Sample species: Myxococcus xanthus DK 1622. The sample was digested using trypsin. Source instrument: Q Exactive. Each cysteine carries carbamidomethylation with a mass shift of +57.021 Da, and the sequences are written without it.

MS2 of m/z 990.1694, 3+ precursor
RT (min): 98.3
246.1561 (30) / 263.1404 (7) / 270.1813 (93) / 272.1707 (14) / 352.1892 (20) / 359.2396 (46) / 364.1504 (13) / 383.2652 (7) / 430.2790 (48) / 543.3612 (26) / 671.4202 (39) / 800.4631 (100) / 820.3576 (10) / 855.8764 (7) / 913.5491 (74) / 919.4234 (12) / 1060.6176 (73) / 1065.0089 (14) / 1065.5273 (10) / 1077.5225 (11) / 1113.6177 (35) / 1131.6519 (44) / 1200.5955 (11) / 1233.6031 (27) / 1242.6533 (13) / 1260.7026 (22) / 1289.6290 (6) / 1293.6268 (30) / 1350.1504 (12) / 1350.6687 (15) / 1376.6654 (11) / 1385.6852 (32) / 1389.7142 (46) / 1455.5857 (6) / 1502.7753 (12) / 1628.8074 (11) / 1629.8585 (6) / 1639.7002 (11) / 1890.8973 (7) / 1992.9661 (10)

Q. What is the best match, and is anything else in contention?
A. VVALGETGLHTGGEEEEEAFLEQLALAR (0.99)

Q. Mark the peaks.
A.
246.1561  y2
270.1813  b3
359.2396  y3
383.2652  b4
430.2790  y4
543.3612  y5
671.4202  y6
800.4631  y7
913.5491  y8
919.4234  b18++
1060.6176  y9
1065.0089  y19++
1131.6519  y10
1200.5955  y22++
1260.7026  y11
1293.6268  y24++
1350.1504  y25++
1376.6654  y26-H2O++
1385.6852  y26++
1890.8973  y17

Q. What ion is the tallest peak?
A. At m/z 800.4631 the ion is y7, which denotes the last 7 residues (EQLALAR), charge 1+.

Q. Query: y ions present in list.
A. y2, y3, y4, y5, y6, y7, y8, y9, y10, y11, y17, y19, y22, y24, y25 and y26.

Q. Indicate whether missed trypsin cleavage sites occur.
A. None present.